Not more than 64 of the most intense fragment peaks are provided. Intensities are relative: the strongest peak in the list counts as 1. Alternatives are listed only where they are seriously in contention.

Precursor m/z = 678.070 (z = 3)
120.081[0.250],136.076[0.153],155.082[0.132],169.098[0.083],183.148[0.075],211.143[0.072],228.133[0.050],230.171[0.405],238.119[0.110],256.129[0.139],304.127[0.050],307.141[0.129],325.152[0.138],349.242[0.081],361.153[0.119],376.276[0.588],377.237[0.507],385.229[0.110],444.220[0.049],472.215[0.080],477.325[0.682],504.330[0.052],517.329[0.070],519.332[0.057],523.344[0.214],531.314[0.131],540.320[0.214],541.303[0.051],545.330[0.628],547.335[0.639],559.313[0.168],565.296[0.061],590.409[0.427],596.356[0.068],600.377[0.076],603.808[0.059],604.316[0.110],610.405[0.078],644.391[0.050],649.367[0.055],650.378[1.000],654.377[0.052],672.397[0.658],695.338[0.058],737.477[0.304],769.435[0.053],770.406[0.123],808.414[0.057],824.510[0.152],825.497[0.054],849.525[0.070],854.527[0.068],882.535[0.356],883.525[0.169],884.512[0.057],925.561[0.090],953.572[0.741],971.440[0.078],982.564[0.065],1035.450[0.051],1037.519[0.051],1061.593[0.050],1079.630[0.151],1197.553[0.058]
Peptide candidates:
- (tmt)-PMTLPLAPGTSFLTK(tmt): very high
Molecular formula: C89[13C]8H160N18[15N]2O24S | Theoretical neutral mass: 2031.1844 Da | Share of listed intensity explained: 51% | Bond coverage: 10 of 14 | Precursor neutral mass: 2031.188 Da | Residues the ladder does not order: P1-T3, P5-L6, P8-G9
Fragment ions: imm. F at 120.081, internal PG at 155.082, internal AP at 169.098, internal LP-CO at 183.148, internal LP at 211.143, intact tag at 230.171, internal PGT-H2O at 238.119, internal PGT at 256.129, y1 at 376.276, y2 at 477.325, a3 at 531.314, y8++ at 540.320, b3-H2O at 541.303, b3 at 559.313, y3 at 590.409, b4 at 672.397, y4 at 737.477, y5 at 824.510, b6 at 882.535, y6 at 925.561, b7 at 953.572, y8 at 1079.630

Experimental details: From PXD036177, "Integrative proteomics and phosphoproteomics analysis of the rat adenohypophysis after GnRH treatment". The analysed material came from Rattus norvegicus. Proteins were proteolysed with trypsin. MS/MS on Q Exactive HF, fragmentation by HCD.